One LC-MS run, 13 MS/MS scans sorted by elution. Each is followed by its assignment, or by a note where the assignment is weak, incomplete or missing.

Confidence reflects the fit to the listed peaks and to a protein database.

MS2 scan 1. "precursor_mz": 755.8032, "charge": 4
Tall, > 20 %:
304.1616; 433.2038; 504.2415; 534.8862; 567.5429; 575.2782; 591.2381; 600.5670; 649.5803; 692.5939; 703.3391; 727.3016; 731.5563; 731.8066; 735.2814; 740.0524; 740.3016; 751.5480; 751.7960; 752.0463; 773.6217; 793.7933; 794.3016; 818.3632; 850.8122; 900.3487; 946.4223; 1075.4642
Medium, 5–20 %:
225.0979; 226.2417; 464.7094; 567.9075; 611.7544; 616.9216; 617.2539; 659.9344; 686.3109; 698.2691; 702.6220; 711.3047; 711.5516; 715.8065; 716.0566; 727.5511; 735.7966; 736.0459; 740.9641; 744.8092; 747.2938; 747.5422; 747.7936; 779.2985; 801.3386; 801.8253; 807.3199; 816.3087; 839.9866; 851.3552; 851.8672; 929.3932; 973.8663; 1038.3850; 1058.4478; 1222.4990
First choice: HSEENQS[Phospho]PHHHANNVM[Oxidation]EQDQAAEER
Reliability: likely
Also possible: HS[Phospho]EENQSPHHHANNVM[Oxidation]EQDQAAEER - long shot
Fragment assignments (best match): y2 = 304.1616; y3 = 433.2038; y4 = 504.2415; y5 = 575.2782; y6 = 703.3391; y7 = 818.3632; y8 = 946.4223; y9 = 1075.4642; y10 = 1222.4990; y10^2 = 611.7544; b2 = 225.0979; y6-NH3 = 686.3109; y7-NH3 = 801.3386; y8-NH3 = 929.3932; y8-H2O^2 = 464.7094; y9-NH3 = 1058.4478; b7-H3PO4 = 794.3016; prec-NH3^4 = 751.5480; prec-NH3^4+i = 751.7960; prec-NH3^4+2i = 752.0463

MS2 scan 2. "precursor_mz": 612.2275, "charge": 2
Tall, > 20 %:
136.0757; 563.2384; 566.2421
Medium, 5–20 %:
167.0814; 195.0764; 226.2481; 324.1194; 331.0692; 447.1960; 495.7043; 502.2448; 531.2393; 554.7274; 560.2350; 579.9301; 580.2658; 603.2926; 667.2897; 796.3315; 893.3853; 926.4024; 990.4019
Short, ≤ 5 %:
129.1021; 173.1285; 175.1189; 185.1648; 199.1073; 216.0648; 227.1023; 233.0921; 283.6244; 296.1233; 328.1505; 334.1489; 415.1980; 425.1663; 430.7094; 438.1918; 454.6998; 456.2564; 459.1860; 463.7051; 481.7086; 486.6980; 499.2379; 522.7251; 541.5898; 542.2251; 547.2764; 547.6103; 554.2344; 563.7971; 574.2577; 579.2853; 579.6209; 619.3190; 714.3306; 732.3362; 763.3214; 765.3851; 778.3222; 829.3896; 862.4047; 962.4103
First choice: YS[Phospho]PETPM[Oxidation]M[Oxidation]R
Reliability: near certain
Explained intensity: 60% | Residues whose order the peaks leave open: Y1-S2, P6-M8
Fragment assignments: y1 = 175.1189; y4 = 566.2421; y4^2 = 283.6244; y5 = 667.2897; y5^2 = 334.1489; y6 = 796.3315; y7 = 893.3853; y7^2 = 447.1960; b2 = 331.0692; y4-CH4SO = 502.2448; y5-CH4SO = 603.2926; y6-CH4SO = 732.3362; y6-H2O = 778.3222; y7-CH4SO = 829.3896; y7-CH4SO^2 = 415.1980; y7-H2O^2 = 438.1918; y8-H3PO4 = 962.4103; y8-H3PO4^2 = 481.7086; b2-H3PO4 = 233.0921; b4-H3PO4 = 459.1860; b5-H3PO4 = 560.2350; prec-H3PO4^2 = 563.2384; int TP = 199.1073; int PE = 227.1023; int PET = 328.1505; imm. Y = 136.0757

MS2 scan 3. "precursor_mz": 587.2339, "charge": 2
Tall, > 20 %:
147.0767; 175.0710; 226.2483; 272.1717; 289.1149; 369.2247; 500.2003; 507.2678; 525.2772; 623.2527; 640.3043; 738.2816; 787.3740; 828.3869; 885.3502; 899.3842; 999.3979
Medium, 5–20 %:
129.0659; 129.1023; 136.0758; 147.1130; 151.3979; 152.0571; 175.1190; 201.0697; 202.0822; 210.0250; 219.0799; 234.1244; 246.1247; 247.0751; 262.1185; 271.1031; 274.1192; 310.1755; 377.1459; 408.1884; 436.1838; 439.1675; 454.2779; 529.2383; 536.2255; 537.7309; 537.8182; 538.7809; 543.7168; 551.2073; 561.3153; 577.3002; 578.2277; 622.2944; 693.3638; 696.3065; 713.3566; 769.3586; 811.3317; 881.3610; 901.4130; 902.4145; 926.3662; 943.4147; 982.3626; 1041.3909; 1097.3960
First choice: SSNFDSS[Phospho]PPR
Reliability: very likely
Explained intensity: 54% | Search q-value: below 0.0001 | Residues whose order the peaks leave open: none
Fragment assignments: y1 = 175.1190; y2 = 272.1717; y3 = 369.2247; y4 = 536.2255; y5 = 623.2527; y6 = 738.2816; y7 = 885.3502; y8 = 999.3979; y8^2 = 500.2003; y9^2 = 543.7168; b2 = 175.0710; b3 = 289.1149; b4 = 436.1838; b5 = 551.2073; y5-H3PO4 = 525.2772; y6-H3PO4 = 640.3043; y7-H3PO4 = 787.3740; y8-H3PO4 = 901.4130; y8-NH3 = 982.3626; b3-H2O = 271.1031; a2 = 147.0767; a4 = 408.1884; prec-H2O^2 = 578.2277; int SN = 202.0822; int NF-CO = 234.1244; int NF = 262.1185; int NFD = 377.1459; y8-H3PO4+i = 902.4145

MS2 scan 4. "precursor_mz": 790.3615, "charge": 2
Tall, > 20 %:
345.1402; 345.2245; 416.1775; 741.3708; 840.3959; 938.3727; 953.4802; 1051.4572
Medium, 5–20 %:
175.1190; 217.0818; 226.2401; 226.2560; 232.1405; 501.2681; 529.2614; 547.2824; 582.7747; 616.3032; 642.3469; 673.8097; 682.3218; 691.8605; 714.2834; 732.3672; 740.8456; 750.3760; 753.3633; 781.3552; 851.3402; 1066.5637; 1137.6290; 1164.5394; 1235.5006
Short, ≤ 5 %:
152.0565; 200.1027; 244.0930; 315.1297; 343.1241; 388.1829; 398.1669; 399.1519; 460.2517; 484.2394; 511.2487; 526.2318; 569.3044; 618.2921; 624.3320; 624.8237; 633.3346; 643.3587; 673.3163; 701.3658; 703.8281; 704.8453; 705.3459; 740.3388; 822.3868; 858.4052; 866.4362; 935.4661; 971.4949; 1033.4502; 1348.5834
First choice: TDQAILSHS[Phospho]SDLGR
Reliability: near certain
Explained intensity: 84% | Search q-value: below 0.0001 | Residues whose order the peaks leave open: T1-D2
Fragment assignments: y1 = 175.1190; y2 = 232.1405; y3 = 345.2245; y4 = 460.2517; y5 = 547.2824; y6 = 714.2834; y7 = 851.3402; y8 = 938.3727; y9 = 1051.4572; y9^2 = 526.2318; y10 = 1164.5394; y10^2 = 582.7747; y11^2 = 618.2921; y12^2 = 682.3218; b2 = 217.0818; b3 = 345.1402; b4 = 416.1775; b5 = 529.2614; b6 = 642.3469; b8 = 866.4362; b11 = 1235.5006; b12 = 1348.5834; y6-H3PO4 = 616.3032; y7-H3PO4 = 753.3633; y8-H3PO4 = 840.3959; y9-H3PO4 = 953.4802; y10-H3PO4 = 1066.5637; y11-H3PO4^2 = 569.3044; y12-H3PO4^2 = 633.3346; y12-H2O^2 = 673.3163; y12-NH3^2 = 673.8097; b4-H2O = 398.1669; b4-NH3 = 399.1519; b5-H2O = 511.2487; b6-H2O = 624.3320; b9-H3PO4 = 935.4661; a4 = 388.1829; a5 = 501.2681; prec-H3PO4^2 = 741.3708; prec-H2O^2 = 781.3552; int QA = 200.1027; int DQ = 244.0930; int DQA = 315.1297

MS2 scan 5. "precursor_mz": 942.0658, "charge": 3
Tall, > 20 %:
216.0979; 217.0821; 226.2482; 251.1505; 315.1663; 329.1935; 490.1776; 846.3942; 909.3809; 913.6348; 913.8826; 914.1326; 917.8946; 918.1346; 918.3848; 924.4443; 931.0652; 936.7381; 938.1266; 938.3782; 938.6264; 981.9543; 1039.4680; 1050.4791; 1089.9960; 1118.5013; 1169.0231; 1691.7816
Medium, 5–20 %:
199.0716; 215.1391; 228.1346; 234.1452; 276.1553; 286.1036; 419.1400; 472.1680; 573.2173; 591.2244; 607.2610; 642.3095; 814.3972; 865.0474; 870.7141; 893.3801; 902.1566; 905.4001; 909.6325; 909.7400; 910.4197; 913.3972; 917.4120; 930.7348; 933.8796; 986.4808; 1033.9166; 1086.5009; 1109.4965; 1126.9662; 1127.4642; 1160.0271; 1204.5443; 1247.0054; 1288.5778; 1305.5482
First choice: SQVQESVSNDTM[Oxidation]VKPDSS[Phospho]TTPT[Phospho]PGR
Reliability: long shot
Also possible: SQVQESVSNDTM[Oxidation]VKPDS[Phospho]STTPT[Phospho]PGR - long shot; SQVQESVSNDTM[Oxidation]VKPDSSTT[Phospho]PT[Phospho]PGR - long shot; SQVQESVSNDTM[Oxidation]VKPDSST[Phospho]TPT[Phospho]PGR - long shot
Fragment assignments (best match): y3 = 329.1935; y5 = 607.2610; y18^2 = 1033.9166; y20^2 = 1126.9662; b2 = 216.0979; b3 = 315.1663; y22-NH3^2 = 1247.0054; b2-NH3 = 199.0716; y20^2+i = 1127.4642

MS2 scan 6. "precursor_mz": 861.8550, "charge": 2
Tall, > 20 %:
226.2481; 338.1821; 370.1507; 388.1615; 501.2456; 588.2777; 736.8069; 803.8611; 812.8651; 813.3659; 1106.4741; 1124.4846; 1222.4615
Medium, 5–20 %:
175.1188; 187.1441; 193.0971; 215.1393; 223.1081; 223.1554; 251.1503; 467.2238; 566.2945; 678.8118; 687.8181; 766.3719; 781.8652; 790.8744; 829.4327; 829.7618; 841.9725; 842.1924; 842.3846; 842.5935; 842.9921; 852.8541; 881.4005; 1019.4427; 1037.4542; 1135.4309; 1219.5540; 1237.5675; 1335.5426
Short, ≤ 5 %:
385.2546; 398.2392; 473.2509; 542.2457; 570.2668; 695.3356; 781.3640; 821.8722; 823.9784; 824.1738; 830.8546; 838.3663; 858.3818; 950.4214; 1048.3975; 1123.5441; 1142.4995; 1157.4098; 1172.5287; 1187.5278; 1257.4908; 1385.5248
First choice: SYHISSS[Phospho]DAEVEYR
Reliability: very likely
Explained intensity: 69% | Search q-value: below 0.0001 | Residues whose order the peaks leave open: S1-Y2
Fragment assignments: y1 = 175.1188; y2 = 338.1821; y3 = 467.2238; y4 = 566.2945; y5 = 695.3356; y6 = 766.3719; y7 = 881.4005; y8 = 1048.3975; y9 = 1135.4309; y10 = 1222.4615; y11 = 1335.5426; y12^2 = 736.8069; b3 = 388.1615; b4 = 501.2456; b5 = 588.2777; b10 = 1157.4098; b12 = 1385.5248; y8-H3PO4 = 950.4214; y9-H3PO4 = 1037.4542; y10-H3PO4 = 1124.4846; y11-H3PO4 = 1237.5675; y12-H3PO4^2 = 687.8181; b3-H2O = 370.1507; b5-H2O = 570.2668; a2 = 223.1081; a4 = 473.2509; prec-H3PO4^2 = 812.8651; prec-H2O^2 = 852.8541; int HI-CO = 223.1554; int HI = 251.1503; prec-H3PO4^2+i = 813.3659

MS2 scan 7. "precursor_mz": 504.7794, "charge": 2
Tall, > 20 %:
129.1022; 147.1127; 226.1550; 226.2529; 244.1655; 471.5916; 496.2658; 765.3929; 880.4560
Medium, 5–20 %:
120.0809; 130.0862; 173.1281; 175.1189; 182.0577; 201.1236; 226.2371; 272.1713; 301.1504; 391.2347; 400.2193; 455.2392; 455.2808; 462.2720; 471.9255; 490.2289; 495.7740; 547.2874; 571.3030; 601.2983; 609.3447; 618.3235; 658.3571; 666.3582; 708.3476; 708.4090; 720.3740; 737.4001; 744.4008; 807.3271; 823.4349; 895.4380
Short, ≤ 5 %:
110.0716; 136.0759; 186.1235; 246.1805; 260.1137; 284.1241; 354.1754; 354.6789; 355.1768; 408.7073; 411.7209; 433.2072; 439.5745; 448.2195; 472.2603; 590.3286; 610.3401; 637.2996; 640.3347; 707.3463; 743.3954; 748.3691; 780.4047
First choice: KGDVFAFPK
Reliability: near certain
Explained intensity: 67% | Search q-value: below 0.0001 | Residues whose order the peaks leave open: none
Fragment assignments: y1 = 147.1127; y2 = 244.1655; y3 = 391.2347; y4 = 462.2720; y5 = 609.3447; y6 = 708.4090; y7 = 823.4349; y8 = 880.4560; b2 = 186.1235; b3 = 301.1504; b4 = 400.2193; b5 = 547.2874; b6 = 618.3235; b7 = 765.3929; y1-H2O = 129.1022; y1-NH3 = 130.0862; y2-H2O = 226.1550; b3-NH3 = 284.1241; b6-NH3 = 601.2983; b7-NH3 = 748.3691; a6 = 590.3286; a7 = 737.4001; prec-H2O^2 = 495.7740; prec-NH3^2 = 496.2658; int DVFA = 433.2072; imm. F = 120.0809

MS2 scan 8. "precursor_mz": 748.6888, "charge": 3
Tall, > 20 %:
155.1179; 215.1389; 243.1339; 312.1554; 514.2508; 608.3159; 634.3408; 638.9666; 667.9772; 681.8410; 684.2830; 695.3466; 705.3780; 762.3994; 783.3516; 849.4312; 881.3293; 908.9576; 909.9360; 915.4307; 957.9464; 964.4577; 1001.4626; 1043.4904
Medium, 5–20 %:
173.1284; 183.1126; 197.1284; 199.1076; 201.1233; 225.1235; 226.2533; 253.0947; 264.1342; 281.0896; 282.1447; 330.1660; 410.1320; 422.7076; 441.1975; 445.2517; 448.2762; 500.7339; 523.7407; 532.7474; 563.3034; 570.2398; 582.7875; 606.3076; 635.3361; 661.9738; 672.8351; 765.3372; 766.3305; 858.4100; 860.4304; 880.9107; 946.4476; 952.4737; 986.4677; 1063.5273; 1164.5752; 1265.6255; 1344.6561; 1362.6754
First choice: ELSPGPSRS[Phospho]PLGAGYSYGVNR
Reliability: very likely
Also possible: ELSPGPS[Phospho]RSPLGAGYSYGVNR - long shot
Explained intensity: 38% | Residues whose order the peaks leave open: E1-L2, P4-G5, P6-L11, G18-R21
Fragment assignments (best match): y4 = 445.2517; y5 = 608.3159; y6 = 695.3466; y7 = 858.4100; y8 = 915.4307; y9 = 986.4677; y10 = 1043.4904; y16^2 = 880.9107; y18^2 = 957.9464; y18^3 = 638.9666; y19^2 = 1001.4626; y19^3 = 667.9772; b2 = 243.1339; b3 = 330.1660; y17-H3PO4^2 = 860.4304; y18-H3PO4^2 = 908.9576; y19-H3PO4^2 = 952.4737; b2-H2O = 225.1235; b3-H2O = 312.1554; a2 = 215.1389

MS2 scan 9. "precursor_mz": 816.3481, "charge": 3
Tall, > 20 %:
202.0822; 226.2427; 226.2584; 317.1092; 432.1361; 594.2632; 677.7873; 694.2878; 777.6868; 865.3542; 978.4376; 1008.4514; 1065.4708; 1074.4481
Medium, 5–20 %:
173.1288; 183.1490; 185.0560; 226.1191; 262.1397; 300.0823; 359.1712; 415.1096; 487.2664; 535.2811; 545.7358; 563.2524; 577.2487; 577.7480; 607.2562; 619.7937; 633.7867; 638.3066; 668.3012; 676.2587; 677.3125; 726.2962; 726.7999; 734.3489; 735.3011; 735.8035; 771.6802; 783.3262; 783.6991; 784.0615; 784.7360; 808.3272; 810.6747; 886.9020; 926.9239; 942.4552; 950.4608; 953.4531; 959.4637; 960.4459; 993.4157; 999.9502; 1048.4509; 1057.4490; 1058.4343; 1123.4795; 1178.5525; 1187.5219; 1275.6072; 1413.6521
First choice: SNDDPFNKSS[Phospho]PLSLGNSSEEDK
Reliability: likely
Also possible: SNDDPFNKS[Phospho]SPLSLGNSSEEDK - long shot
Fragment assignments (best match): y2 = 262.1397; y5 = 607.2562; y6 = 694.2878; y7 = 808.3272; y8 = 865.3542; y9 = 978.4376; y10 = 1065.4708; y11 = 1178.5525; y12 = 1275.6072; y12^2 = 638.3066; y18^2 = 1008.4514; y20^2 = 1123.4795; b2 = 202.0822; b3 = 317.1092; b4 = 432.1361; b6 = 676.2587; b13^2 = 735.3011; y10-NH3 = 1048.4509; y18-H3PO4^2 = 959.4637; y19-NH3^2 = 1057.4490; b2-NH3 = 185.0560; b3-NH3 = 300.0823; b4-NH3 = 415.1096; b10-H3PO4 = 1074.4481; b13-H2O^2 = 726.2962; b14-NH3^2 = 783.3262; prec-NH3^3 = 810.6747; int PFN = 359.1712; int PFNK = 487.2664; b13-H2O^2+i = 726.7999; b13^2+i = 735.8035

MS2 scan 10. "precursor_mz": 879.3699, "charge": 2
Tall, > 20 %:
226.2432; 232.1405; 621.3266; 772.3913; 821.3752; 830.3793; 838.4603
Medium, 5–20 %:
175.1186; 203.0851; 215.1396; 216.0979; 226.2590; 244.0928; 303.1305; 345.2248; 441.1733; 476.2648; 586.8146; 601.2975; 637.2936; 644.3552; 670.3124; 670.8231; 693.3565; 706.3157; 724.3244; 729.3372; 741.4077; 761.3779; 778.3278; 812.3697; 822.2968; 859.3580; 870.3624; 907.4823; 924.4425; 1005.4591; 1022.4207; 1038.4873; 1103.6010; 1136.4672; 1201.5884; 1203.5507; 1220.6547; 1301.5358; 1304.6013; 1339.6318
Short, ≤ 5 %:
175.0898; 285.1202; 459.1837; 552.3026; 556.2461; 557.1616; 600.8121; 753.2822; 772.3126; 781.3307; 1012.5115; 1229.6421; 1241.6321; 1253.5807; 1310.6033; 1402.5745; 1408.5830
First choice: TGGSSS[Phospho]PVS[Phospho]PPPAMIGR
Reliability: likely
Also possible: TGGSS[Phospho]SPVS[Phospho]PPPAMIGR - long shot
Fragment assignments (best match): y1 = 175.1186; y2 = 232.1405; y3 = 345.2248; y4 = 476.2648; y6 = 644.3552; y7 = 741.4077; y8 = 838.4603; y9 = 1005.4591; y11 = 1201.5884; y11^2 = 601.2975; b3 = 216.0979; b4 = 303.1305; b6 = 557.1616; b8 = 753.2822; y9-H3PO4 = 907.4823; y11-H3PO4 = 1103.6010; y11-H3PO4^2 = 552.3026; b4-H2O = 285.1202; b6-H3PO4 = 459.1837; b9-H3PO4 = 822.2968; prec-H3PO4^2 = 830.3793; prec-H2O^2 = 870.3624; int AM-CO = 175.0898; int AM = 203.0851

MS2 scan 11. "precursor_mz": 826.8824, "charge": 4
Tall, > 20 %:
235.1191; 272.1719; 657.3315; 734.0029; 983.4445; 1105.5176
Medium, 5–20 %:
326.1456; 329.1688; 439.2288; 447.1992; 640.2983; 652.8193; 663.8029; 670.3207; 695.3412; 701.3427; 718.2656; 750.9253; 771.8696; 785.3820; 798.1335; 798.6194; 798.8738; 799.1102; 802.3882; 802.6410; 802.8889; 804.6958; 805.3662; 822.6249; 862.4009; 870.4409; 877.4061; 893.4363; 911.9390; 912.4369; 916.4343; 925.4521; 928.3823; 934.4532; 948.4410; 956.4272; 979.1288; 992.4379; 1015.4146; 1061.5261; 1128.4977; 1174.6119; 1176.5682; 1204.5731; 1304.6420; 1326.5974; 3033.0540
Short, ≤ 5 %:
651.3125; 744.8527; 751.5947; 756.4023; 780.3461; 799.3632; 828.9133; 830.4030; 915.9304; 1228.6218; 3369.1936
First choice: IPNNPDLEPDPHPDPDSKPTLSTDSVSS[Phospho]PR
Reliability: toss-up
Also possible: IPNNPDLEPDPHPDPDSKPTLSTDS[Phospho]VSSPR - long shot; IPNNPDLEPDPHPDPDSKPTLSTDSVS[Phospho]SPR - long shot
Fragment assignments (best match): y2 = 272.1719; y8 = 928.3823; y9 = 1015.4146; y10 = 1128.4977; y12 = 1326.5974; y12^2 = 663.8029; y16^2 = 877.4061; y18^2 = 983.4445; y20^3 = 734.0029; y22^3 = 804.6958; b4 = 439.2288; b6 = 651.3125; b8 = 893.4363; b10 = 1105.5176; b12^2 = 670.3207; y8-H3PO4 = 830.4030; y12-H3PO4 = 1228.6218; y18-H3PO4^2 = 934.4532; prec-H3PO4^4 = 802.3882; prec-NH3^4 = 822.6249; int PH = 235.1191; int PNN = 326.1456; int PDPH = 447.1992; int PDPDSK = 640.2983; prec-H3PO4^4+i = 802.6410; prec-H3PO4^4+2i = 802.8889
Likely co-fragmented peptide: AKGNEDVAYLDVGNYNVPQGNNK [z=3] - y6 = 657.3315; y7 = 756.4023; b8 = 785.3820; y8 = 870.4409; b9 = 948.4410; b10 = 1061.5261; y11 = 1204.5731

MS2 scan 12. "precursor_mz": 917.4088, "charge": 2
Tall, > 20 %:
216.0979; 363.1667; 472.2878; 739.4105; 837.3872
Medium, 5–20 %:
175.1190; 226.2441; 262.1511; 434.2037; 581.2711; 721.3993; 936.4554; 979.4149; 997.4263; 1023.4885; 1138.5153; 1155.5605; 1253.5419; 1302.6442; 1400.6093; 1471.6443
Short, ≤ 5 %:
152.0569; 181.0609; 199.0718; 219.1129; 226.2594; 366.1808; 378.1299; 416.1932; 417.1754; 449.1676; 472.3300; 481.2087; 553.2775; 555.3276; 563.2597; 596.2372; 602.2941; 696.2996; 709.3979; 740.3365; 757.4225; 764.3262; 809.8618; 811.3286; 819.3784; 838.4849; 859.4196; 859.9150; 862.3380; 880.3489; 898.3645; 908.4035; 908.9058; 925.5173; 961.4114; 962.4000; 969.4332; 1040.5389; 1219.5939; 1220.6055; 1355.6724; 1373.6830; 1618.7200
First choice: SQFAFDDSVPST[Phospho]PLSR
Reliability: very likely
Also possible: SQFAFDDSVPS[Phospho]TPLSR - long shot
Explained intensity: 85% | Residues whose order the peaks leave open: S1-Q2, S11-T12, P13-L14
Fragment assignments (best match): y1 = 175.1190; y2 = 262.1511; y4 = 472.2878; y6 = 740.3365; y7 = 837.3872; y8 = 936.4554; y9 = 1023.4885; y10 = 1138.5153; y11 = 1253.5419; y12 = 1400.6093; y13 = 1471.6443; y14 = 1618.7200; y14^2 = 809.8618; b2 = 216.0979; b3 = 363.1667; b4 = 434.2037; b5 = 581.2711; b6 = 696.2996; b7 = 811.3286; b8 = 898.3645; b9 = 997.4263; y5-H3PO4 = 555.3276; y7-H3PO4 = 739.4105; y7-H2O = 819.3784; y8-H3PO4 = 838.4849; y9-H3PO4 = 925.5173; y10-H3PO4 = 1040.5389; y11-H3PO4 = 1155.5605; y12-H3PO4 = 1302.6442; y13-H3PO4 = 1373.6830; b2-NH3 = 199.0718; b4-H2O = 416.1932; b4-NH3 = 417.1754; b5-H2O = 563.2597; b8-H2O = 880.3489; b9-H2O = 979.4149; a5 = 553.2775; a9 = 969.4332; prec-H2O^2 = 908.4035; int FA = 219.1129; int FAF = 366.1808; int FDD = 378.1299; int AFDD = 449.1676; int FAFD = 481.2087; prec-H2O^2+i = 908.9058

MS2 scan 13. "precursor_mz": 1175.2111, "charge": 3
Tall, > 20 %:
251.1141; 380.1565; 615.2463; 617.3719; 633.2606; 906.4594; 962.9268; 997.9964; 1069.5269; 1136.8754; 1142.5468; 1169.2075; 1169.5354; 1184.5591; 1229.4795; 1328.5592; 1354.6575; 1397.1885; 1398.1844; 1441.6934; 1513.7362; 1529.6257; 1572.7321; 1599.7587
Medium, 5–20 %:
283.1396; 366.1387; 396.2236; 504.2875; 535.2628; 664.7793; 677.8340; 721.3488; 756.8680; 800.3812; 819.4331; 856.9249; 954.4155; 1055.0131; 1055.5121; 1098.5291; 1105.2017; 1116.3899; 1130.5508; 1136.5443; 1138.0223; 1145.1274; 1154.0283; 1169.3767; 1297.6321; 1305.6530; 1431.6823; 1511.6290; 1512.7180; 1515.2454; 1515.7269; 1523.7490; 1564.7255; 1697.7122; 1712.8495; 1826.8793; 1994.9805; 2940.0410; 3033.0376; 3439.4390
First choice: [Acetyl]-AHEPSS[Phospho]PSSNLVSNPANLSASGLDYSSDLSNKR
Reliability: very likely
Explained intensity: 81% | Residues whose order the peaks leave open: A1-H2, P4-S6, P7-N10, P15-A16, S27-D28, S30-R33
Fragment assignments: y4 = 504.2875; y5 = 617.3719; y7 = 819.4331; y8 = 906.4594; y9 = 1069.5269; y9^2 = 535.2628; y10 = 1184.5591; y11 = 1297.6321; y12 = 1354.6575; y12^2 = 677.8340; y13 = 1441.6934; y13^2 = 721.3488; y14 = 1512.7180; y14^2 = 756.8680; y15 = 1599.7587; y15^2 = 800.3812; y16 = 1712.8495; y16^2 = 856.9249; y17 = 1826.8793; y19 = 1994.9805; y19^2 = 997.9964; y20^2 = 1055.0131; y21^2 = 1098.5291; y27^2 = 1397.1885; y30^2 = 1572.7321; b2 = 251.1141; b3 = 380.1565; b10 = 1116.3899; b11 = 1229.4795; b11^2 = 615.2463; b12 = 1328.5592; b12^2 = 664.7793; b14 = 1529.6257; b16 = 1697.7122; b18^2 = 962.9268; y28-H3PO4^2 = 1431.6823; y30-H3PO4^2 = 1523.7490; b6-H3PO4 = 633.2606; b14-H2O = 1511.6290; b18-NH3^2 = 954.4155; prec-H3PO4^3 = 1142.5468; prec-H2O^3 = 1169.2075; prec-NH3^3 = 1169.5354; int NPA = 283.1396; int PANL = 396.2236; y20^2+i = 1055.5121

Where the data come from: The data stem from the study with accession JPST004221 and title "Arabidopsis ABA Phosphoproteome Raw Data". The sample comes from Arabidopsis thaliana. Recorded for this sample: strain: Col-0; genotype: wild type; material: root; treatment: abscisic acid (ABA); dose: 50 µM; time: 0 min; extract: phosphopeptide enrichment (HAMMOC). enzyme=trypsin. The measurements used Q Exactive as the mass spectrometer and HCD for fragmentation.